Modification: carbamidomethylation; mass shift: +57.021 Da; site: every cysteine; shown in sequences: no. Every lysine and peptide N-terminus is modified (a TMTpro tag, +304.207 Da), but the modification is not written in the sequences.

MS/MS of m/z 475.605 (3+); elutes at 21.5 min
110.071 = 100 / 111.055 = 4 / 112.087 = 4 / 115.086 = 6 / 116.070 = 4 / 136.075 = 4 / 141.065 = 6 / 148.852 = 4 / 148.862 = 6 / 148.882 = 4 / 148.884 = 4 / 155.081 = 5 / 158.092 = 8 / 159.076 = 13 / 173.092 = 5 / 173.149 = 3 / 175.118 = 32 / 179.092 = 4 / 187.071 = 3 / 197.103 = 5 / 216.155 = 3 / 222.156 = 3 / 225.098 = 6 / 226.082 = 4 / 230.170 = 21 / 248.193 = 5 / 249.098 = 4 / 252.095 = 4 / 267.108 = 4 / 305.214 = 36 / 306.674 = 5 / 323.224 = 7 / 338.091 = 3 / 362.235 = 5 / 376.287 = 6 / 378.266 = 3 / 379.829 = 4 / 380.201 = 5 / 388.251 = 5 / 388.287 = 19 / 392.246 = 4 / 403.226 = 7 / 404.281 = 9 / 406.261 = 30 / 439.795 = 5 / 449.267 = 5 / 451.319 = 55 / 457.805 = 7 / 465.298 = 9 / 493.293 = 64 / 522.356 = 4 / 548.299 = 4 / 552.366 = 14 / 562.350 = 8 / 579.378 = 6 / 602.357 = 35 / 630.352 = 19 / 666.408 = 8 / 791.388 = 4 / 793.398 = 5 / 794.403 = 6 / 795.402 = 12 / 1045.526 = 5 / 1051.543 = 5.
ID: TSHENTK
Confidence: 95%
Modified residues: only the fixed ones
Calculated mass: 1423.7916 Da
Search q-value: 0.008
Neutral mass: 1423.793 Da
Ions assigned:
110.071 = 100 (Imm-H) / 111.055 = 4 (?) / 112.087 = 4 (?) / 115.086 = 6 (?) / 116.070 = 4 (?) / 136.075 = 4 (?) / 141.065 = 6 (?) / 148.852 = 4 (?) / 148.862 = 6 (?) / 148.882 = 4 (?) / 148.884 = 4 (?) / 155.081 = 5 (?) / 158.092 = 8 (?) / 159.076 = 13 (?) / 173.092 = 5 (?) / 173.149 = 3 (?) / 175.118 = 32 (?) / 179.092 = 4 (?) / 187.071 = 3 (?) / 197.103 = 5 (internal SH-CO) / 216.155 = 3 (?) / 222.156 = 3 (?) / 225.098 = 6 (internal SH) / 226.082 = 4 (?) / 230.170 = 21 (?) / 248.193 = 5 (?) / 249.098 = 4 (internal HE-H2O) / 252.095 = 4 (?) / 267.108 = 4 (internal HE) / 305.214 = 36 (intact tag) / 306.674 = 5 (b3-H2O^2+) / 323.224 = 7 (?) / 338.091 = 3 (?) / 362.235 = 5 (?) / 376.287 = 6 (?) / 378.266 = 3 (a1) / 379.829 = 4 (?) / 380.201 = 5 (b4^2+) / 388.251 = 5 (?) / 388.287 = 19 (?) / 392.246 = 4 (?) / 403.226 = 7 (?) / 404.281 = 9 (?) / 406.261 = 30 (b1) / 439.795 = 5 (?) / 449.267 = 5 (?) / 451.319 = 55 (y1) / 457.805 = 7 (?) / 465.298 = 9 (a2) / 493.293 = 64 (b2) / 522.356 = 4 (?) / 548.299 = 4 (?) / 552.366 = 14 (y2) / 562.350 = 8 (?) / 579.378 = 6 (?) / 602.357 = 35 (a3) / 630.352 = 19 (b3) / 666.408 = 8 (y3) / 791.388 = 4 (?) / 793.398 = 5 (?) / 794.403 = 6 (?) / 795.402 = 12 (?) / 1045.526 = 5 (?) / 1051.543 = 5 (?).

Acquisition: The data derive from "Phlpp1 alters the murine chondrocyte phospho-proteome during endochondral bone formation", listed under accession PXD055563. Organism(s): Mus musculus. Experimental condition: material: chondrocytes; extract: total protein (unenriched); fraction: 12. The proteins had been digested by trypsin. Data acquired on Orbitrap Fusion Lumos.